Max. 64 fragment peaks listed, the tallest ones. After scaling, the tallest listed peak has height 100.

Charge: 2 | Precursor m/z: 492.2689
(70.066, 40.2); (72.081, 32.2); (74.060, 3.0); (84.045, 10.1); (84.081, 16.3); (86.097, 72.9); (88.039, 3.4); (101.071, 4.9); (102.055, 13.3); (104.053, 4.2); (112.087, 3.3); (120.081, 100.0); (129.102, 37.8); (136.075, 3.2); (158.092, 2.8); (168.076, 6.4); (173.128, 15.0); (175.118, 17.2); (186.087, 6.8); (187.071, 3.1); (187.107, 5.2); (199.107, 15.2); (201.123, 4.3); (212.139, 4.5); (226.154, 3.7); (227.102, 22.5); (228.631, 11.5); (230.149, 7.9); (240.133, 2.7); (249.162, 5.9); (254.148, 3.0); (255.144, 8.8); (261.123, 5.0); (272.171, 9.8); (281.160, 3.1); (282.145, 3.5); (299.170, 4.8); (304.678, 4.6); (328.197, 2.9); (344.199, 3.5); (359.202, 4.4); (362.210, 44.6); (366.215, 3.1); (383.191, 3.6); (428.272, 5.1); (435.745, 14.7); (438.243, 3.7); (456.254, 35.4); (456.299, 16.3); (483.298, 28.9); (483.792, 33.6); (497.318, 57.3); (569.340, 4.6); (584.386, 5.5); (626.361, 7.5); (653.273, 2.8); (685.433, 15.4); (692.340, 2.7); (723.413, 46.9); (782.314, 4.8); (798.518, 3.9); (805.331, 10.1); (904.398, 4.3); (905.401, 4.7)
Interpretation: [Acetyl]-AFPEPKPR
Confidence in the match: 0.99
Modified residues: acetylation on the N-terminus
Precursor error: -0.4 ppm
Explained intensity: 50%
Protein match: WD repeat domain-containing protein 83 (Wdr83, Q9DAJ4)
Protein positions: 2-9
Organism: Mus musculus
Fragment assignments:
(70.066, 40.2) "imm. P"; (72.081, 32.2) "?"; (74.060, 3.0) "?"; (84.045, 10.1) "imm. E-H2O"; (84.081, 16.3) "imm. K-NH3"; (86.097, 72.9) "?"; (88.039, 3.4) "?"; (101.071, 4.9) "?"; (102.055, 13.3) "imm. E"; (104.053, 4.2) "?"; (112.087, 3.3) "imm. R-NH3"; (120.081, 100.0) "imm. F"; (129.102, 37.8) "?"; (136.075, 3.2) "?"; (158.092, 2.8) "y1-NH3"; (168.076, 6.4) "?"; (173.128, 15.0) "?"; (175.118, 17.2) "y1"; (186.087, 6.8) "?"; (187.071, 3.1) "?"; (187.107, 5.2) "?"; (199.107, 15.2) "int PE-CO"; (201.123, 4.3) "?"; (212.139, 4.5) "?"; (226.154, 3.7) "int PK"; (227.102, 22.5) "int PE"; (228.631, 11.5) "?"; (230.149, 7.9) "?"; (240.133, 2.7) "?"; (249.162, 5.9) "y4++"; (254.148, 3.0) "?"; (255.144, 8.8) "y2-NH3"; (261.123, 5.0) "b2"; (272.171, 9.8) "y2"; (281.160, 3.1) "?"; (282.145, 3.5) "?"; (299.170, 4.8) "?"; (304.678, 4.6) "y5-H2O++"; (328.197, 2.9) "?"; (344.199, 3.5) "?"; (359.202, 4.4) "?"; (362.210, 44.6) "y6++"; (366.215, 3.1) "?"; (383.191, 3.6) "?"; (428.272, 5.1) "?"; (435.745, 14.7) "y7++"; (438.243, 3.7) "?"; (456.254, 35.4) "?"; (456.299, 16.3) "?"; (483.298, 28.9) "?"; (483.792, 33.6) "?"; (497.318, 57.3) "y4"; (569.340, 4.6) "?"; (584.386, 5.5) "?"; (626.361, 7.5) "y5"; (653.273, 2.8) "?"; (685.433, 15.4) "?"; (692.340, 2.7) "?"; (723.413, 46.9) "y6"; (782.314, 4.8) "?"; (798.518, 3.9) "?"; (805.331, 10.1) "?"; (904.398, 4.3) "?"; (905.401, 4.7) "?"

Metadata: The sample analysed here came from Mus musculus. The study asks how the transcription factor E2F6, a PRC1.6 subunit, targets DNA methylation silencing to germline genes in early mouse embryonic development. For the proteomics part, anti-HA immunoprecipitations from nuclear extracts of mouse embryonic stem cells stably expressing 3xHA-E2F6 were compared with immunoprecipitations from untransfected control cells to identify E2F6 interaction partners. Sample conditions: strain: E14TG2a embryonic stem cells; material: nuclear extract; genotype: 3xHA-E2F6 expressing; treatment: anti-HA immunoprecipitation. Source instrument: Q Exactive Plus.